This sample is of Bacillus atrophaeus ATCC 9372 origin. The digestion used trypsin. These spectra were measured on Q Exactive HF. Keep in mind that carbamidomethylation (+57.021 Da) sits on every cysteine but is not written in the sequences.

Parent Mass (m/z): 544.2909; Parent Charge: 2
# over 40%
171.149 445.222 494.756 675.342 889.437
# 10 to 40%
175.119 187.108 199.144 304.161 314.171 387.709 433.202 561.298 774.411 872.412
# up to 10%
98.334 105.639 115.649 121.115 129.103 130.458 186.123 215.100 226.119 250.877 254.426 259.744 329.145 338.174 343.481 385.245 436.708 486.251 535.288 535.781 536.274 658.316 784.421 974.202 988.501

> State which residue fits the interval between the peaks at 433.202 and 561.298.
The difference is 128.096, which corresponds to lysine (K), residue mass 128.095.

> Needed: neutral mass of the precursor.
It comes to 1086.567 Da, via (m/z − 1.00728) × 2.

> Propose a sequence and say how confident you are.
VVDVNKEER
P(correct): 0.99
Next best: none in contention

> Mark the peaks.
171.149 = a2; 175.119 = y1; 187.108 = internal VD-CO; 199.144 = b2; 215.100 = internal VD; 304.161 = y2; 314.171 = b3; 329.145 = internal DVN; 338.174 = y5^2; 387.709 = y6^2; 433.202 = y3; 436.708 = y7-NH3^2; 445.222 = y7^2; 494.756 = y8^2; 535.288 = precursor-H2O^2; 535.781 = precursor-NH3^2; 561.298 = y4; 658.316 = y5-NH3; 675.342 = y5; 774.411 = y6; 784.421 = b7; 872.412 = y7-NH3; 889.437 = y7; 988.501 = y8

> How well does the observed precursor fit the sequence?
Taking 544.2907 as the calculated m/z, the error equals +0.3 ppm.

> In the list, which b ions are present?
b2, b3 and b7.